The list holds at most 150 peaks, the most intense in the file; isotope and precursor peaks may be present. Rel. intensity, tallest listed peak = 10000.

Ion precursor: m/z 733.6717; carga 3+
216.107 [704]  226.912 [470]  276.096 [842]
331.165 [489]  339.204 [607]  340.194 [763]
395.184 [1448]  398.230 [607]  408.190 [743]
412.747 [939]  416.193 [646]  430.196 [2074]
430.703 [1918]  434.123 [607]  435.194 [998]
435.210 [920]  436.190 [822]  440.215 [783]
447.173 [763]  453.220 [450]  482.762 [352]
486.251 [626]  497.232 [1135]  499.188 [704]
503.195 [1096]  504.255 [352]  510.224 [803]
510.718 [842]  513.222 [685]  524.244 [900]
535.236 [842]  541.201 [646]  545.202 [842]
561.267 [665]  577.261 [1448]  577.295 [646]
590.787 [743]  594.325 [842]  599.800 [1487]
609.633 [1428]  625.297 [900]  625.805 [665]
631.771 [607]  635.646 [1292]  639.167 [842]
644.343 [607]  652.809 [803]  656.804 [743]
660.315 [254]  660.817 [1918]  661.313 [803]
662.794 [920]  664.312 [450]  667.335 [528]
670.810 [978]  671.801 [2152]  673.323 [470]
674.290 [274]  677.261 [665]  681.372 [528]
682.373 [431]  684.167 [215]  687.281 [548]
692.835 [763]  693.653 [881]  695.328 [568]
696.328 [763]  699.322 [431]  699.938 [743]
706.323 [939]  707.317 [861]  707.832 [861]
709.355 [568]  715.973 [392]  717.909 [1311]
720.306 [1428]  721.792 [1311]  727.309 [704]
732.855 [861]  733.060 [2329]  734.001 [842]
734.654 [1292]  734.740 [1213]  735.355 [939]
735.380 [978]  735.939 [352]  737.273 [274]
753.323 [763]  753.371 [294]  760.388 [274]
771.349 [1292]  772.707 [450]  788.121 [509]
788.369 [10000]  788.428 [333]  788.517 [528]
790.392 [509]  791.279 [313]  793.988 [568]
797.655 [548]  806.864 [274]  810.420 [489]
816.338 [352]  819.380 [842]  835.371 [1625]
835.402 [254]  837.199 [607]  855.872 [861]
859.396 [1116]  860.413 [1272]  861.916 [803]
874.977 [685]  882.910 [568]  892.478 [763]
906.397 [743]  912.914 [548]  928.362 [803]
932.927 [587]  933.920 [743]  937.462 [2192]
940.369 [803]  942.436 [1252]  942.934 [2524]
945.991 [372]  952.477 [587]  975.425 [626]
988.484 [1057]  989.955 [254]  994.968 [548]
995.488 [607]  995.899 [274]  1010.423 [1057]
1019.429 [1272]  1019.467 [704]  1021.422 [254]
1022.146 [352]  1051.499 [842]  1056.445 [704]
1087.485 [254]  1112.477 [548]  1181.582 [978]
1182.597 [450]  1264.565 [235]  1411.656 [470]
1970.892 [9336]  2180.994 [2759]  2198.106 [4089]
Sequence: DISGLTH(cam)GVGWC(cam)APQQGAC(cam)K
Certainty: unlikely
Other possibilities: (cam)-DISGLTHGVGWC(cam)APQQGAC(cam)K (unlikely)
Same sequence; the site is what is uncertain.
Precursor neutral mass: 2197.993 Da
Labelled peaks (first sequence): y4 = 435.21, b5 = 486.25, y9^2 = 510.22, b11^2 = 590.79, y11^2 = 631.77, b12^2 = 670.81, y6-NH3 = 674.29, y19^3 = 695.33, b13^2 = 706.32, y7-NH3 = 771.35, y7 = 788.37, y14^2 = 806.86, y8 = 859.40, b16^2 = 882.91, y17-NH3^2 = 933.92, b9 = 937.46, y17^2 = 942.44, y17^2 isotope = 942.93, y9 = 1019.43, b13 = 1411.66, y18 = 1970.89

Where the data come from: The protease used was trypsin.